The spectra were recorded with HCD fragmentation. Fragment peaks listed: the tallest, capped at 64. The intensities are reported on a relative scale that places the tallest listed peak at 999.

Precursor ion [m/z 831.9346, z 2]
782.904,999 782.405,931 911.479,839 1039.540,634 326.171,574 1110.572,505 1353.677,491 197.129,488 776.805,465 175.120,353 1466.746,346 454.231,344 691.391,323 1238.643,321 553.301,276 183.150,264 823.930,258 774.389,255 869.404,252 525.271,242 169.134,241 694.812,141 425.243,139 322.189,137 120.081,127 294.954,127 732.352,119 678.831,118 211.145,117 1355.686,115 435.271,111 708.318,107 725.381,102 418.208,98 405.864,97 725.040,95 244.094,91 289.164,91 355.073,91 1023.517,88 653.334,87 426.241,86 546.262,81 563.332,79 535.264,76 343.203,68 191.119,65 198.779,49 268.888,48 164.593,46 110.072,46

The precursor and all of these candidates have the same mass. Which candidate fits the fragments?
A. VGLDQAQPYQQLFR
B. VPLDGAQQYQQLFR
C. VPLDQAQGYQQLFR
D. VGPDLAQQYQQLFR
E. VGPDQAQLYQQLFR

Answer: C
Match counts for b and y ions: 6 for A, 13 for B, 15 for C, 8 for D and 6 for E.

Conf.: secure
What each peak is:
ion	m/z
y1+	175.120
y2+	322.189
y3+	435.271
y4+	563.332
y5+	691.391
y7+	911.479
y8+	1039.540
y9+	1110.572
y10+	1238.643
y11+	1353.677
y12+	1466.746
y13++	782.405
b2+	197.129
b4+	425.243
b5+	553.301
a2+	169.134
int PL-CO	183.150
int PL	211.145
int DQ	244.094
int PLD	326.171
int PLDQ	454.231
int PLDQA	525.271
imm F	120.081
y13++ 13C	782.904